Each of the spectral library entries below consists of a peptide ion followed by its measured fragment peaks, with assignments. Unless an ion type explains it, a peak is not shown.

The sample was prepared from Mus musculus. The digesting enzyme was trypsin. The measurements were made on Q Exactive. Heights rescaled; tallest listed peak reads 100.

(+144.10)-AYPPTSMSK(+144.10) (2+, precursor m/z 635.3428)
136.076 10 immonium Y
145.108 44 whole tag
167.117 2 internal PP-CO
171.112 4 internal PT-CO
181.097 3 internal PT-H2O
188.150 21 a(1)
195.112 3 internal PP
199.108 5 internal PT
216.146 47 b(1)
233.128 8 internal YP-CO
261.123 5 internal YP
291.215 76 y(1)
296.160 5 internal PPT
351.214 13 a(2)
360.235 4 y(2)-H2O
378.247 38 y(2)
379.209 18 b(2)
383.192 5 internal PPTS
397.714 11 y(6)^2
437.236 3 y(7)-H2O^2
446.239 35 y(7)^2
509.288 18 y(3)
514.231 4 internal PPTSM
578.308 4 y(4)-H2O
596.320 31 y(4)
601.263 4 internal PPTSMS
679.357 4 y(5)-H2O
697.368 24 y(5)
776.410 7 y(6)-H2O
794.420 73 y(6)
873.465 10 y(7)-H2O
891.473 100 y(7)
1054.536 9 y(8)
Confidence in the match: 0.99

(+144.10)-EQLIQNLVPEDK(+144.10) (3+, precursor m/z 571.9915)
101.071 4 immonium Q
145.108 8 whole tag
199.108 6 internal PE-CO
200.139 3 internal NL-CO
227.102 4 internal PE
228.134 1 internal NL
242.150 2 internal QL
243.108 9 internal QN
274.152 3 b(1)
291.215 46 y(1)
316.672 23 y(4)^2
342.129 2 internal PED
356.193 3 internal IQN
384.202 2 b(2)-H2O
402.210 17 b(2)
406.242 26 y(2)
487.300 9 a(3)
515.295 62 b(3)
517.273 7 y(3)-H2O
535.284 18 y(3)
600.384 4 a(4)
614.324 2 y(4)-H2O
628.379 51 b(4)
632.337 100 y(4)
728.442 2 a(5)
756.437 36 b(5)
842.486 6 a(6)
852.468 1 b(6)-H2O
853.456 3 b(6)-NH3
870.480 51 b(6)
955.565 2 a(7)
983.565 10 b(7)
Confidence in the match: 0.99

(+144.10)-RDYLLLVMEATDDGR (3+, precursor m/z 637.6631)
102.055 14 immonium E
104.053 19 immonium M
136.076 60 immonium Y
145.108 52 whole tag
158.092 16 y(1)-NH3
175.119 50 y(1)
232.140 80 y(2)
346.696 29 b(4)^2
347.167 43 y(3)
403.237 55 b(5)^2
459.780 33 b(6)^2
462.194 11 y(4)
563.241 29 y(5)
634.278 54 y(6)
664.390 12 a(4)
692.385 51 b(4)
763.321 60 y(7)
777.474 30 a(5)
805.469 100 b(5)
890.560 34 a(6)
894.363 66 y(8)
918.553 79 b(6)
989.625 24 a(7)
993.429 22 y(9)
1017.617 22 b(7)
Confidence in the match: 0.99

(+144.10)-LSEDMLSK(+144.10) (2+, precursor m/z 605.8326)
104.053 3 immonium M
145.109 98 whole tag
201.123 4 internal LS
217.082 4 internal SE
230.198 21 a(1)
245.077 3 internal ED
247.074 3 internal DM
258.193 28 b(1)
274.187 8 y(1)-NH3
291.214 94 y(1)
332.108 17 internal SED
345.224 8 b(2)
360.236 7 y(2)-H2O
378.247 100 y(2)
446.271 8 a(3)
463.150 5 internal SEDM
474.268 21 b(3)
491.331 38 y(3)
571.284 4 b(4)-H2O
589.295 89 b(4)
596.829 15 p-H2O^2
622.371 65 y(4)
692.342 5 a(5)
720.335 32 b(5)
737.399 31 y(5)
833.420 11 b(6)
848.431 5 y(6)-H2O
866.442 15 y(6)
935.458 7 y(7)-H2O
953.472 78 y(7)
Confidence in the match: 0.99